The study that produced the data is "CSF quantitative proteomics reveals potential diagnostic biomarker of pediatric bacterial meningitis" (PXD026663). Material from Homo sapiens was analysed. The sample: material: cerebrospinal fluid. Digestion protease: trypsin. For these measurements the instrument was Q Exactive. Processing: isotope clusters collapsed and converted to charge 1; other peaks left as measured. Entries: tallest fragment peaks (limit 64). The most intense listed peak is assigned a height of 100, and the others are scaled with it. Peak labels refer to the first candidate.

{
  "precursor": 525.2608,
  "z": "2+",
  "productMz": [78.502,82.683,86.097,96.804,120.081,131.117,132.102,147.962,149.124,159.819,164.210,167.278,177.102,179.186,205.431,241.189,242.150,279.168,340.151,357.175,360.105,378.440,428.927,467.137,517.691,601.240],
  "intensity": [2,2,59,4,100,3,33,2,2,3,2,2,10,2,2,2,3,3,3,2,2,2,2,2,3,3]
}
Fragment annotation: 132.102 = y1 | 279.168 = y2 | 242.150 = b2 | 357.175 = b3 | 601.240 = b5 | 340.151 = b3-NH3 | 360.105 = int(DED) | 86.097 = imm. L/I | 120.081 = imm. F
Candidate: LQDEDLGFL
Assignment confidence: very high, 99%
Elemental formula: C47H72N10O17
Theoretical neutral mass: 1048.5077 Da
Bond coverage: 5 of 8
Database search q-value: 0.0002
Protein match: Complement factor B (CFB, P00751)
Location: 756-764
Order taken from the database: L1-Q2, E4-D5, L6-G7